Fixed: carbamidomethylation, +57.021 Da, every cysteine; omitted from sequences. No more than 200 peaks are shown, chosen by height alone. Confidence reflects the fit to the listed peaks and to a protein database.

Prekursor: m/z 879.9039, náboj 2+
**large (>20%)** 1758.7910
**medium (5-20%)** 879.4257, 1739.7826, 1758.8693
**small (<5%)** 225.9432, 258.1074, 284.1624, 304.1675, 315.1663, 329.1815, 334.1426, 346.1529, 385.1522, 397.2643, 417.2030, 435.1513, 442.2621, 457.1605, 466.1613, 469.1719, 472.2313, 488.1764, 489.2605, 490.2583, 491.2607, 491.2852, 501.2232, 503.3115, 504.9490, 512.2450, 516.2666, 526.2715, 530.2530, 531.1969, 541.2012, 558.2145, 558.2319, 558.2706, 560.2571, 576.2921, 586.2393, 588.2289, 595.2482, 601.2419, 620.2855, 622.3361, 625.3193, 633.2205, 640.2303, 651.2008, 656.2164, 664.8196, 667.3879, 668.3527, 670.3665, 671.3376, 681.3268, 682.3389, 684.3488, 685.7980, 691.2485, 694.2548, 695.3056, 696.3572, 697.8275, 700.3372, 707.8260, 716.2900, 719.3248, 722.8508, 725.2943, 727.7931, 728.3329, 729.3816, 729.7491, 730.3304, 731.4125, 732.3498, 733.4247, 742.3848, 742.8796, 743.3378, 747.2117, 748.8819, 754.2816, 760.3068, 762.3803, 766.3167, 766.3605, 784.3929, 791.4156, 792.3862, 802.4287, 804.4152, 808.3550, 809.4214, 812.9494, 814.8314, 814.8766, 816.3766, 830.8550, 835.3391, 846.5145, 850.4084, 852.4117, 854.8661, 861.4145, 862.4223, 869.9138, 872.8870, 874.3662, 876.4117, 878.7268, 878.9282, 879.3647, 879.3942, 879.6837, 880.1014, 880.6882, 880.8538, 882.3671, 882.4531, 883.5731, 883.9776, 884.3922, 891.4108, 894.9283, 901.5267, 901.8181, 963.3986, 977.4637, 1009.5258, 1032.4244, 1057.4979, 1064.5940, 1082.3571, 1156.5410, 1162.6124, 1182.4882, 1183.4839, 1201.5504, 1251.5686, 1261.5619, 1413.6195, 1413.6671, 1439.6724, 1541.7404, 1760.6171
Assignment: CGKPDGLFTYMQEGR, tentative
Ion assignments:
  1758.7910 precursor
  1541.7404 y13
  346.1529 b3
  558.2319 b5
  728.3329 b7
  884.3922 y7
  541.2012 b5-NH3
  762.3803 y13-H2O^2
  766.3167 y6-NH3
  620.2855 y5
  1201.5504 y10
  1413.6671 y12

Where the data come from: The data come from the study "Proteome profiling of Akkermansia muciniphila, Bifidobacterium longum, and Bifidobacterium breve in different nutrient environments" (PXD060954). The origin of the sample is Akkermansia muciniphila ATCC BAA-835. Protease used: trypsin. Tandem mass spectra were obtained on timsTOF Pro.